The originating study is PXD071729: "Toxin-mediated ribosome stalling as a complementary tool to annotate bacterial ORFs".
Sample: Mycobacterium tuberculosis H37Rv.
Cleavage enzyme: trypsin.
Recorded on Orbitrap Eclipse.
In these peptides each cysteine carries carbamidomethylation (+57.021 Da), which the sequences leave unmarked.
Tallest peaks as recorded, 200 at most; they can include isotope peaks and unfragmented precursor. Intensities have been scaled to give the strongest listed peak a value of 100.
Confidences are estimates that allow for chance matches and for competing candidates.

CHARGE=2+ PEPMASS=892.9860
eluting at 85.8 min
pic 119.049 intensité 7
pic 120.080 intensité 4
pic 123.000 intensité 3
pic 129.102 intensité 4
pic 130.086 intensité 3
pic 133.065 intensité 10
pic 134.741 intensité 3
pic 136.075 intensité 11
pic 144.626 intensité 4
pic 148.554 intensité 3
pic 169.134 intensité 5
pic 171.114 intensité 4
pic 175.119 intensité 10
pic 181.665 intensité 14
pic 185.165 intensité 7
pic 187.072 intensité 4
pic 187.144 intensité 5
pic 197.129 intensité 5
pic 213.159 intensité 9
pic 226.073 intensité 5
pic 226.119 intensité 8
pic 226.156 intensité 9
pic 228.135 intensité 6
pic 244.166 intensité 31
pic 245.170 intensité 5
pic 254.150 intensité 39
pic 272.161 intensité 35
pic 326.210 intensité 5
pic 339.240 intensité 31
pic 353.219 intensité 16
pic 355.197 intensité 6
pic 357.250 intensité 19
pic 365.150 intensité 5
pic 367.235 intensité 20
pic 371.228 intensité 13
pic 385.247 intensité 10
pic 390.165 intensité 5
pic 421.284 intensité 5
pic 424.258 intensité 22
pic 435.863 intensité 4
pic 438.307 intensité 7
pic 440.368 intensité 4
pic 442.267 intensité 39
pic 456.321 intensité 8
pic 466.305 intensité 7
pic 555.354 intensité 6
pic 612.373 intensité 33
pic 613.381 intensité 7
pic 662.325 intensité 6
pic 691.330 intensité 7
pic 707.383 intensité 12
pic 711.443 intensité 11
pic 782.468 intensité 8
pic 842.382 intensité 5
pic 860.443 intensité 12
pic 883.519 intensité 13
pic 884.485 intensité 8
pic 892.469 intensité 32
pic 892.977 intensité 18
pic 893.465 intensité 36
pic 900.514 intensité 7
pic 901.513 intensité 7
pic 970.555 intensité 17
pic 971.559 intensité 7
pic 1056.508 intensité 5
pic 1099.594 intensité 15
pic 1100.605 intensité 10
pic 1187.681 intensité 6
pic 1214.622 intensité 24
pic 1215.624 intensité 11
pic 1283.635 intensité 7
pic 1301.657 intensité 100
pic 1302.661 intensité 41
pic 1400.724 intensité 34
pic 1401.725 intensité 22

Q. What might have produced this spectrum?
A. LGTIVSDESTAVGLPTPK (high)

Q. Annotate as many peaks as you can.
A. y1-H2O = 129.102 | y1-NH3 = 130.086 | b2 = 171.114 | int IV-CO = 185.165 | int IV = 213.159 | y2-H2O = 226.156 | int AVG = 228.135 | y2 = 244.166 | y2 iso1 = 245.170 | b3-H2O = 254.150 | b3 = 272.161 | a4 = 357.250 | b4-H2O = 367.235 | int GTIV = 371.228 | b4 = 385.247 | y4-H2O = 424.258 | y4 = 442.267 | b5-H2O = 466.305 | y5 = 555.354 | y6 = 612.373 | y6 iso1 = 613.381 | y7 = 711.443 | y8 = 782.468 | y9 = 883.519 | precursor-NH3²⁺ = 884.485 | y10 = 970.555 | y10 iso1 = 971.559 | b11-H2O = 1056.508 | y11 = 1099.594 | y11 iso1 = 1100.605 | y12 = 1214.622 | y12 iso1 = 1215.624 | y13-H2O = 1283.635 | y13 = 1301.657 | y13 iso1 = 1302.661 | y14 = 1400.724 | y14 iso1 = 1401.725

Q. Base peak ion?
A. Identity of m/z 1301.657: y13 - the last 13 residues (SDESTAVGLPTPK), charge 1+.